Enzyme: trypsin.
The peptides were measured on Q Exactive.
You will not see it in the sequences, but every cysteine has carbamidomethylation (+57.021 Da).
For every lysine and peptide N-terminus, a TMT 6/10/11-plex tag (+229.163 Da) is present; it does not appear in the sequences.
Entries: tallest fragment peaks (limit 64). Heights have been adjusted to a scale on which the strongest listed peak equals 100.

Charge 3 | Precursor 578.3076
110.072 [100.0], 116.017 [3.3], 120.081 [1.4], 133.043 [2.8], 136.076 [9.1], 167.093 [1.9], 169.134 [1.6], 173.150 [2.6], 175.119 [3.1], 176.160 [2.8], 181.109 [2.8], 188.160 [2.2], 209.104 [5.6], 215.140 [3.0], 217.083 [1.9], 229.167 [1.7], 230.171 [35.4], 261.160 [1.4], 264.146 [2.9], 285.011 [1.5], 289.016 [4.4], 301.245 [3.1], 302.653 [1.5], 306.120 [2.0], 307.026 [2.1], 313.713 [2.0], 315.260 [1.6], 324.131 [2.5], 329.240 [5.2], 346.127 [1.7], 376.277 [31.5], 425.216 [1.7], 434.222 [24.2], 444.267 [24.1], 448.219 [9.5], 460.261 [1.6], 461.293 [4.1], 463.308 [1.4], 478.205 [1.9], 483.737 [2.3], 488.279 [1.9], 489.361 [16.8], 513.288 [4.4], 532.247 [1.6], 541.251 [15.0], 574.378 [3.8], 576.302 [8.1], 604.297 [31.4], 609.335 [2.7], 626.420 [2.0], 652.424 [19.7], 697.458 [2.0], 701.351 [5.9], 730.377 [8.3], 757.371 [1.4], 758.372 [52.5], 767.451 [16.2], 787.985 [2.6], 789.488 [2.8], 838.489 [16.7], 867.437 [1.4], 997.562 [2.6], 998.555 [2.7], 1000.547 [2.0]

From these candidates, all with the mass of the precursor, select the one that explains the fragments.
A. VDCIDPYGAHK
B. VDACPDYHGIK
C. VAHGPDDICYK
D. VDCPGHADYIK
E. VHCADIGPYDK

The answer is VDCPGHADYIK, option D.

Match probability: 99%
Interpreted peaks:
110.072	imm. H
133.043	imm. C(cam)
136.076	imm. Y
181.109	internal-HA-CO
209.104	internal-HA
230.171	intact tag
301.245	a(1)
324.131	internal-HAD
329.240	b(1)
376.277	y(1)
444.267	b(2)
448.219	b(6)²⁺
478.205	internal-PGHAD
483.737	b(7)²⁺
488.279	y(6)²⁺
489.361	y(2)
532.247	b(8)-H2O²⁺
541.251	b(8)²⁺
576.302	a(3)
604.297	b(3)
652.424	y(3)
701.351	b(4)
730.377	a(5)
758.372	b(5)
767.451	y(4)
838.489	y(5)